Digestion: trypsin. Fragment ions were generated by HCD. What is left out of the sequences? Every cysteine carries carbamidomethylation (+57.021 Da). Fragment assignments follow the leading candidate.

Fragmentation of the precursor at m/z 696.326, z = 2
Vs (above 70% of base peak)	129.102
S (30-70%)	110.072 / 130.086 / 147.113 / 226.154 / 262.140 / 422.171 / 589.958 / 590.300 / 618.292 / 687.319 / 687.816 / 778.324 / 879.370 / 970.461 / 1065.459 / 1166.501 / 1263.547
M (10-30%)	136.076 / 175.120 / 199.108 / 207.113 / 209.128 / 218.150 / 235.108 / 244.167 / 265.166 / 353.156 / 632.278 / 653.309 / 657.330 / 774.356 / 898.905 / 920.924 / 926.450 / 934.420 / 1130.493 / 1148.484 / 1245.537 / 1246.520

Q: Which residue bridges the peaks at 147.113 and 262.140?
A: Subtraction gives 115.027, which matches the residue mass of aspartate (D) (115.027).

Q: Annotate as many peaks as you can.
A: y(1) 147.113; y(2) 262.140; y(3) 422.171; y(5) 618.292; y(6) 778.324; y(7) 879.370; y(8) 1065.459; y(9) 1166.501; y(10) 1263.547; y(10)^2 632.278; b(2) 226.154; b(6) 774.356; b(10) 1245.537; y(1)-H2O 129.102; y(1)-NH3 130.086; y(9)-H2O 1148.484; y(10)-NH3 1246.520; b(2)-NH3 209.128; prec-H2O^2 687.319; prec-NH3^2 687.816; internal PT 199.108

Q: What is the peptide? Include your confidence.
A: KPTWTCPVCDK
Probability correct: 0.99
Other possibilities: none in contention

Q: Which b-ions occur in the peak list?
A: b2, b6 and b10.